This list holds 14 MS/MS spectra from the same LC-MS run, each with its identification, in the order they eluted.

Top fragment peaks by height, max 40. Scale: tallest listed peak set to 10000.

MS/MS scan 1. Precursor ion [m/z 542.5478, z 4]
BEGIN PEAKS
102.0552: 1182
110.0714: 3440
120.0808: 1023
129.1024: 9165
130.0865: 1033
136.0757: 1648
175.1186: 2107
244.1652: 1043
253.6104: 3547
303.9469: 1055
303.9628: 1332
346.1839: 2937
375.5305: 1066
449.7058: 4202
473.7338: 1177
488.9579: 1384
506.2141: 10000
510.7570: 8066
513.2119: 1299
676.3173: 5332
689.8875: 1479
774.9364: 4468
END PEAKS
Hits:
  APRPTKPHKPPGNIGLC[+57.0215]GGGR - 0.90
Mods: carbamidomethylation on C17
Precursor mass error: +1.3 ppm
Share of listed intensity explained: 49%
Source protein: Signal-induced proliferation-associated 1-like protein 3 (Sipa1l3, G3X9J0)
Fragment annotation: 110.0714 -> imm(H), 175.1186 -> y1, 253.6104 -> y5++, 346.1839 -> y4, 506.2141 -> y5, 676.3173 -> y7, 689.8875 -> b13++, 774.9364 -> b15++

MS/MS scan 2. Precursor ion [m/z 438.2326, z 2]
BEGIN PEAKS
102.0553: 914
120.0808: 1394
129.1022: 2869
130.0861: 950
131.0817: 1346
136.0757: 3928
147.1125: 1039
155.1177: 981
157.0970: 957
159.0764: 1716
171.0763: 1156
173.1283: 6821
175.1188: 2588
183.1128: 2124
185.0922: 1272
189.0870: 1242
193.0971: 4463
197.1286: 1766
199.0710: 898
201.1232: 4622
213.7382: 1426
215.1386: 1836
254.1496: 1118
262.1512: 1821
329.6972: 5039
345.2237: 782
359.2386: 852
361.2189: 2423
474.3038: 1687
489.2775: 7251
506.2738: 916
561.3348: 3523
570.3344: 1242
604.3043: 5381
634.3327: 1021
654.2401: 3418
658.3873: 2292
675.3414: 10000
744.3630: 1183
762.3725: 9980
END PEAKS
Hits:
  LSADGSLGR - 0.99
Mods: none
Precursor mass error: -0.2 ppm
Share of listed intensity explained: 52%
Source protein: Ras and Rab interactor 1 (Rin1, Q921Q7)
Fragment annotation: 131.0817 -> internal SA-CO, 159.0764 -> internal SA, 173.1283 -> a2, 175.1188 -> y1, 183.1128 -> b2-H2O, 201.1232 -> b2, 254.1496 -> b3-H2O, 345.2237 -> y3, 489.2775 -> y5, 604.3043 -> y6, 675.3414 -> y7, 744.3630 -> y8-H2O, 762.3725 -> y8

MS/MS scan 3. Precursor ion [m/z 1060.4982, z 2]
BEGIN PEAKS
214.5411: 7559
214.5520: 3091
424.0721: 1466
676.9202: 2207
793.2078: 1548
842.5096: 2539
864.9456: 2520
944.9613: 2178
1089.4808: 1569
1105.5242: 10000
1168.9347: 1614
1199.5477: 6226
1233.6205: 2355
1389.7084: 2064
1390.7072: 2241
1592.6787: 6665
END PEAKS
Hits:
  AC[+57.0215]C[+57.0215]PLEGVKPSPQQTEYR - 0.90
Mods: carbamidomethylation on C2 and carbamidomethylation on C3
Precursor mass error: -0.4 ppm
Share of listed intensity explained: 49%
Source protein: tRNA (uracil-5-)-methyltransferase homolog A (Trmt2a, Q8BNV1)
Fragment annotation: 864.9456 -> y15++, 944.9613 -> y16++, 1105.5242 -> y9, 1199.5477 -> b11, 1233.6205 -> y10, 1389.7084 -> y12, 1390.7072 -> y12 13C

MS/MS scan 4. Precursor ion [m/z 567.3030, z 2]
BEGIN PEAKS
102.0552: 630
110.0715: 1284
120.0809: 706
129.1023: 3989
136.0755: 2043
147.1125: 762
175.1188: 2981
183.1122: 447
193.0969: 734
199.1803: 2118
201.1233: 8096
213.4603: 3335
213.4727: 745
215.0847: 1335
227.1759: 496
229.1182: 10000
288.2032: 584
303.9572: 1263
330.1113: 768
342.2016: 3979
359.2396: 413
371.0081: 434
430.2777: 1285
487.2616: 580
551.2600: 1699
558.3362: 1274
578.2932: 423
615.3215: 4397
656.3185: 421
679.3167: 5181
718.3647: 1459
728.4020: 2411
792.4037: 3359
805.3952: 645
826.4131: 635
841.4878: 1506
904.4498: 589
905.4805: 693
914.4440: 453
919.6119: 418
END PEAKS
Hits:
  DLLIQQTM[+15.9949]R - 0.99
Mods: oxidation on M8
Precursor mass error: +0.4 ppm
Share of listed intensity explained: 64%
Source protein: E3 ubiquitin-protein ligase UBR5 (Ubr5, Q80TP3)
Fragment annotation: 175.1188 -> y1, 199.1803 -> internal LL-CO, 201.1233 -> a2, 227.1759 -> internal LL, 229.1182 -> b2, 342.2016 -> b3, 487.2616 -> y4-CH4SO, 551.2600 -> y4, 615.3215 -> y5-CH4SO, 679.3167 -> y5, 728.4020 -> y6-CH4SO, 792.4037 -> y6, 841.4878 -> y7-CH4SO, 905.4805 -> y7

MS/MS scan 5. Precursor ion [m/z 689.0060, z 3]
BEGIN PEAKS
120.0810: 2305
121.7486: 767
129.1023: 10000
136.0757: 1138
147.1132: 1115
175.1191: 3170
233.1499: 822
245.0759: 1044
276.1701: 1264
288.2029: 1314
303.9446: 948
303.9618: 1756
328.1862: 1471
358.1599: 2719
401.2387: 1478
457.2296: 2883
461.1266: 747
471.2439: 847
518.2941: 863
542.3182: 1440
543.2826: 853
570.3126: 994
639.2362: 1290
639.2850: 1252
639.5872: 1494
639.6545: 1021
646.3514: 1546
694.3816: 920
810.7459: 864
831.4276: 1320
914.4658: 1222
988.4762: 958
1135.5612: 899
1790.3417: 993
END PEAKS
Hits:
  FKTPEDAQAVM[+15.9949]NAQTEIR - 0.90
Mods: oxidation on M11
Precursor mass error: +0.8 ppm
Share of listed intensity explained: 26%
Source protein: La-related protein 7 (Larp7, Q05CL8)
Fragment annotation: 120.0810 -> imm(F), 175.1191 -> y1, 276.1701 -> b2, 288.2029 -> y2, 518.2941 -> y4, 646.3514 -> y5, 831.4276 -> y7, 914.4658 -> y8-CH4SO, 988.4762 -> b9

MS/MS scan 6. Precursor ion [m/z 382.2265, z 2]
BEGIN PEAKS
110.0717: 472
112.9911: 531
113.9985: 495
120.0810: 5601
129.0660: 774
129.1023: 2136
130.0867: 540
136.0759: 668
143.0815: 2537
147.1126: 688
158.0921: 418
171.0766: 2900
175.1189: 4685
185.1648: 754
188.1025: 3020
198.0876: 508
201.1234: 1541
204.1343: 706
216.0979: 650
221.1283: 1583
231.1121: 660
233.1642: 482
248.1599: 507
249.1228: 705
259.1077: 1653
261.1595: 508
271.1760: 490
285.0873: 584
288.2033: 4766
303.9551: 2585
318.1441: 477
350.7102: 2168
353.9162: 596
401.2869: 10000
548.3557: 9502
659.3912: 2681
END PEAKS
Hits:
  AGSFLIR - 0.98
Mods: none
Precursor mass error: -0.5 ppm
Share of listed intensity explained: 60%
Source protein: Tyrosine-protein kinase Blk (Blk, P16277)
Fragment annotation: 120.0810 -> imm(F), 129.0660 -> b2, 158.0921 -> y1-NH3, 175.1189 -> y1, 188.1025 -> a3, 198.0876 -> b3-H2O, 216.0979 -> b3, 233.1642 -> internal FL-CO, 261.1595 -> internal FL, 271.1760 -> y2-NH3, 288.2033 -> y2, 401.2869 -> y3, 548.3557 -> y4

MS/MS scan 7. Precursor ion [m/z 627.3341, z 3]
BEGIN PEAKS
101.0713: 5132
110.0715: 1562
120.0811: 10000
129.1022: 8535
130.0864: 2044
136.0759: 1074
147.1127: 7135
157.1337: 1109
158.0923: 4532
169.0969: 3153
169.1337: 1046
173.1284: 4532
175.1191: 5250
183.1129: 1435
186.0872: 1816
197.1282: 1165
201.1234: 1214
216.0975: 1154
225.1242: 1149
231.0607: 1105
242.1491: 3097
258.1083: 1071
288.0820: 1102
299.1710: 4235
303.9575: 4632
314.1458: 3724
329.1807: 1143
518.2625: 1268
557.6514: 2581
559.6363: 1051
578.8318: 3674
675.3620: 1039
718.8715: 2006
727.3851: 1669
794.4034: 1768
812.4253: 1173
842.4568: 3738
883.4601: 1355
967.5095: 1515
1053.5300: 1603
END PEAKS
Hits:
  NAQLQSLELAHADQLTK - 0.90
Mods: none
Precursor mass error: +0.3 ppm
Share of listed intensity explained: 40%
Source protein: Ankyrin repeat domain-containing protein 17 (Ankrd17, Q99NH0)
Fragment annotation: 101.0713 -> imm(Q), 110.0715 -> imm(H), 129.1022 -> y1-H2O, 130.0864 -> y1-NH3, 147.1127 -> y1, 158.0923 -> a2, 186.0872 -> b2, 314.1458 -> b3, 329.1807 -> y6-H2O++, 675.3620 -> y6, 718.8715 -> y13-NH3++, 727.3851 -> y13++, 812.4253 -> y7, 883.4601 -> y8

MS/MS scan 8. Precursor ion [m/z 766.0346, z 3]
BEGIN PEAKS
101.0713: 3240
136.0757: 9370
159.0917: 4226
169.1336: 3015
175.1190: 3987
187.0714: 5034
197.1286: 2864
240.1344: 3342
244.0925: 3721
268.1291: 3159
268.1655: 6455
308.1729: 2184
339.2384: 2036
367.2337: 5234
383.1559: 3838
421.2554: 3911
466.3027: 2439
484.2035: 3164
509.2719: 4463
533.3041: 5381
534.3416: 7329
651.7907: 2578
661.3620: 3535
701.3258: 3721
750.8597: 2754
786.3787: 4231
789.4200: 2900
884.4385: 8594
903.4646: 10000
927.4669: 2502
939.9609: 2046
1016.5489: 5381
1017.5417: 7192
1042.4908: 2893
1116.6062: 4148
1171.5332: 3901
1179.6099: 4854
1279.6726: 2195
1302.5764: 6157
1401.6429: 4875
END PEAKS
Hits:
  EGVDQPVAVVMEDSSQHEALR - 0.99
Mods: none
Precursor mass error: +0.8 ppm
Share of listed intensity explained: 45%
Fragment annotation: 101.0713 -> imm(Q), 175.1190 -> y1, 187.0714 -> b2, 268.1291 -> b3-H2O, 268.1655 -> internal PVA, 367.2337 -> internal PVAV, 383.1559 -> b4-H2O, 466.3027 -> internal PVAVV, 651.7907 -> y11++, 701.3258 -> y12++, 750.8597 -> y13++, 786.3787 -> y14++, 884.4385 -> y16++, 927.4669 -> y8, 939.9609 -> y17-NH3++, 1042.4908 -> y9, 1171.5332 -> y10, 1302.5764 -> y11, 1401.6429 -> y12
Probably co-isolated: IGHLLPEEQVYLNQQSGTIR (3+), giving 308.1729 -> b3, 421.2554 -> b4, 533.3041 -> y5, 534.3416 -> b5, 661.3620 -> y6, 789.4200 -> y7, 903.4646 -> y8, 1016.5489 -> y9, 1017.5417 -> b9, 1116.6062 -> b10, 1179.6099 -> y10, 1279.6726 -> b11

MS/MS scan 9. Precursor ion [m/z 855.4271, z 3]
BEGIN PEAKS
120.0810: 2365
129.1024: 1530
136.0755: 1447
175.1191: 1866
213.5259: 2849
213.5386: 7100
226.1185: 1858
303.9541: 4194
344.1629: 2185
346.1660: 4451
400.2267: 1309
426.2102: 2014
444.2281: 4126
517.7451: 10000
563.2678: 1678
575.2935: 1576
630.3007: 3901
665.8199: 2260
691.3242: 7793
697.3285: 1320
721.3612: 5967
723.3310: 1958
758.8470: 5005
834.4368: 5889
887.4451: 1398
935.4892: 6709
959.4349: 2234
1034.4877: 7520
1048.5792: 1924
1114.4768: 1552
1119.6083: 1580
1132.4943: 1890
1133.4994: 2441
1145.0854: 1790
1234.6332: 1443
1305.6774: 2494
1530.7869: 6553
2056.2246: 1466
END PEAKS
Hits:
  RGPDHQPVM[+15.9949]PQADALTLFSSPQR - 0.99
Mods: oxidation on M9
Precursor mass error: -0.3 ppm
Share of listed intensity explained: 75%
Source protein: Zinc finger CCCH-type antiviral protein 1 (Zc3hav1, Q3UPF5)
Fragment annotation: 120.0810 -> imm(F), 175.1191 -> y1, 226.1185 -> internal QP, 344.1629 -> internal PVM[+15.9949], 346.1660 -> b6++, 400.2267 -> y3, 426.2102 -> b4, 444.2281 -> b8++, 517.7451 -> b9++, 563.2678 -> b5, 630.3007 -> b11++, 665.8199 -> b12++, 691.3242 -> b6, 721.3612 -> y6, 723.3310 -> b13++, 758.8470 -> b14++, 834.4368 -> y7, 887.4451 -> b8, 935.4892 -> y8, 1034.4877 -> b9, 1048.5792 -> y9, 1119.6083 -> y10, 1234.6332 -> y11, 1305.6774 -> y12, 1530.7869 -> y14

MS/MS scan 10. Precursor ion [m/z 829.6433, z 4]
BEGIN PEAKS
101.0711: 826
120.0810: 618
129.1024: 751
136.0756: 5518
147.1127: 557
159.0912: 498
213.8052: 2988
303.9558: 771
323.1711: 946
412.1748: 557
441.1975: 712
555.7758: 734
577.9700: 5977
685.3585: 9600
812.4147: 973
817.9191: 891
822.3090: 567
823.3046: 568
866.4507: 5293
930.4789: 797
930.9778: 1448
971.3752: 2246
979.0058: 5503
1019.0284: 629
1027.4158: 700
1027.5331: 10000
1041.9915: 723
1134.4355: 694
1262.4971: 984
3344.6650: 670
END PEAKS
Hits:
  DPLDPSEC[+57.0215]GYQPPGAPPGLGSIPSPSC[+57.0215]GPRPR - 0.90
Mods: carbamidomethylation on C8 and carbamidomethylation on C27
Precursor mass error: -0.2 ppm
Share of listed intensity explained: 82%
Source protein: Ribonuclease P protein subunit p25-like protein (Rpp25l, Q99JH1)
Fragment annotation: 101.0711 -> imm(Q), 136.0756 -> imm(Y), 323.1711 -> internal QPP, 441.1975 -> b4, 555.7758 -> y10++, 577.9700 -> y17+++, 685.3585 -> y21+++, 817.9191 -> y16++, 866.4507 -> y17++, 930.4789 -> y19++, 930.9778 -> y19++ 13C, 971.3752 -> b9, 979.0058 -> y20++, 1027.5331 -> y21++, 1134.4355 -> b10, 1262.4971 -> b11

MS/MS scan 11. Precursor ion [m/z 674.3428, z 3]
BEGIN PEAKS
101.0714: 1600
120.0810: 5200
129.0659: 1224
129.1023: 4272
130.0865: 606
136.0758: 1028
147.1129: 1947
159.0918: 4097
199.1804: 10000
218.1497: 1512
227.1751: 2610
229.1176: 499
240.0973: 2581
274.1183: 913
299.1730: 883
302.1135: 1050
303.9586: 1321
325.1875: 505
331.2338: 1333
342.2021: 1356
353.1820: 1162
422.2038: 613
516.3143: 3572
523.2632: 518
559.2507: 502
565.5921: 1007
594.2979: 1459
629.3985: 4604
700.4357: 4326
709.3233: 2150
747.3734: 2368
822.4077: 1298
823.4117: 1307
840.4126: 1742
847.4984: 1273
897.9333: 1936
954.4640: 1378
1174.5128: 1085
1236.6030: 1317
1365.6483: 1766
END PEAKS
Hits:
  IIDWKEDC[+57.0215]NFALGQLAK - 0.99
Mods: carbamidomethylation on C8
Precursor mass error: -1.1 ppm
Share of listed intensity explained: 80%
Source protein: DIS3-like exonuclease 2 (Dis3l2, Q8CI75)
Fragment annotation: 101.0714 -> imm(Q), 120.0810 -> imm(F), 129.1023 -> y1-H2O, 130.0865 -> y1-NH3, 147.1129 -> y1, 159.0918 -> imm(W), 199.1804 -> a2, 218.1497 -> y2, 227.1751 -> b2, 229.1176 -> internal ID, 274.1183 -> internal DW-CO, 299.1730 -> internal LGQ, 302.1135 -> internal DW, 331.2338 -> y3, 342.2021 -> b3, 516.3143 -> y5, 559.2507 -> internal DWKE, 629.3985 -> y6, 700.4357 -> y7, 747.3734 -> y13++, 840.4126 -> y14++, 847.4984 -> y8, 897.9333 -> y15++, 954.4640 -> y16++, 1174.5128 -> b9, 1236.6030 -> y11, 1365.6483 -> y12

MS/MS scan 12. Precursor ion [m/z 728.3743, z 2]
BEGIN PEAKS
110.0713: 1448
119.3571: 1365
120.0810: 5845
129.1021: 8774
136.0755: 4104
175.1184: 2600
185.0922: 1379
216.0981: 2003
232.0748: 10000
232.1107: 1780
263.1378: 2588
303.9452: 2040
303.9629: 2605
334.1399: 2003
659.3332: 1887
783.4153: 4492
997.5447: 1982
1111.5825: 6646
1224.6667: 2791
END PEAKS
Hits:
  AC[+57.0215]INTLQFLYGR - 0.90
Mods: carbamidomethylation on C2
Precursor mass error: +0.0 ppm
Share of listed intensity explained: 61%
Source protein: Chromosome transmission fidelity protein 18 homolog (Chtf18, Q8BIW9)
Fragment annotation: 120.0810 -> imm(F), 136.0755 -> imm(Y), 175.1184 -> y1, 216.0981 -> internal NT, 232.0748 -> b2, 783.4153 -> y6, 997.5447 -> y8, 1111.5825 -> y9, 1224.6667 -> y10

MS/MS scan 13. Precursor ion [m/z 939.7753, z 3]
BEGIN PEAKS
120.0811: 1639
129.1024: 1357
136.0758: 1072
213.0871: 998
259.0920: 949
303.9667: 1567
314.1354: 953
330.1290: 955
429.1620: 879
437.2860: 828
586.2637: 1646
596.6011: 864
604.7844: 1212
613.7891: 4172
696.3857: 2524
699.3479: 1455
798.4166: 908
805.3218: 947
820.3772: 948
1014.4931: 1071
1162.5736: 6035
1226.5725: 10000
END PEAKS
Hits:
  GTKQEEFESIEEALPDTDVLYM[+15.9949]TR - 0.90
Mods: oxidation on M22
Precursor mass error: -0.8 ppm
Share of listed intensity explained: 81%
Source protein: Multifunctional protein CAD (Cad, B2RQC6)
Fragment annotation: 120.0811 -> imm(F), 136.0758 -> imm(Y), 213.0871 -> internal PD, 259.0920 -> internal EE, 314.1354 -> internal PDT, 330.1290 -> internal EEA, 429.1620 -> internal PDTD, 586.2637 -> y4, 604.7844 -> y10-H2O++, 613.7891 -> y10++, 699.3479 -> y5, 798.4166 -> y6, 820.3772 -> b7, 1014.4931 -> y8, 1162.5736 -> y10-CH4SO, 1226.5725 -> y10

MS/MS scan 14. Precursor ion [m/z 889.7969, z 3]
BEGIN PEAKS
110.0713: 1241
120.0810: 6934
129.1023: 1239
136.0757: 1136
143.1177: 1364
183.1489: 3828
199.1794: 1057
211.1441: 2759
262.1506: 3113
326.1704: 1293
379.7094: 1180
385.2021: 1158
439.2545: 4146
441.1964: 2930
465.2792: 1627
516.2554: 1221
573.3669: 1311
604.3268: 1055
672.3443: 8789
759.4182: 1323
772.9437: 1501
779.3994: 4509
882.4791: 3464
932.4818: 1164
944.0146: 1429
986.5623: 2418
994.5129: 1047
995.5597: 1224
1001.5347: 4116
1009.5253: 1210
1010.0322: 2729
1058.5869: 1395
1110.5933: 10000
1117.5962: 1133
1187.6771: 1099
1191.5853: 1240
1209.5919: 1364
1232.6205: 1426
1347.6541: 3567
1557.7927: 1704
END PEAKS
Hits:
  RFPDGVPLLDPIDDMGIQDQGLKK - 0.99
Mods: none
Precursor mass error: -1.8 ppm
Share of listed intensity explained: 70%
Fragment annotation: 120.0810 -> imm(F), 129.1023 -> y1-H2O, 183.1489 -> internal PL-CO, 211.1441 -> internal PL, 326.1704 -> internal LDP, 385.2021 -> b7++, 439.2545 -> internal PLLD, 441.1964 -> internal DPID, 465.2792 -> y8++, 516.2554 -> b4, 573.3669 -> y5, 604.3268 -> b11++, 672.3443 -> b6, 779.3994 -> y14++, 882.4791 -> b8, 986.5623 -> y9, 995.5597 -> b9, 1110.5933 -> b10, 1117.5962 -> y10, 1232.6205 -> y11, 1347.6541 -> y12, 1557.7927 -> y14

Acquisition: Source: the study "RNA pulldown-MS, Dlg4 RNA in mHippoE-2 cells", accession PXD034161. Sample from Mus musculus. The study seeks RNA-binding proteins that prefer m6A-modified RNA, using a biotinylated RNA bait from a known m6A site in the Dlg4 (PSD-95) mRNA 3'-UTR. Lysates of a mouse hippocampal cell line were pulled down with m6A-RNA, unmodified A-RNA or no RNA, and the eluates were compared by proteomics. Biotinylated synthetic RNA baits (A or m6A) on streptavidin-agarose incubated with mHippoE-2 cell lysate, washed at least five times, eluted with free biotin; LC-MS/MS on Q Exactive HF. The sample: strain: mHippoE-2; material: hippocampal cell line lysate; extract: RNA pulldown, streptavidin-agarose, biotin elution. The digesting enzyme was trypsin. Instrument of acquisition: Q Exactive HF.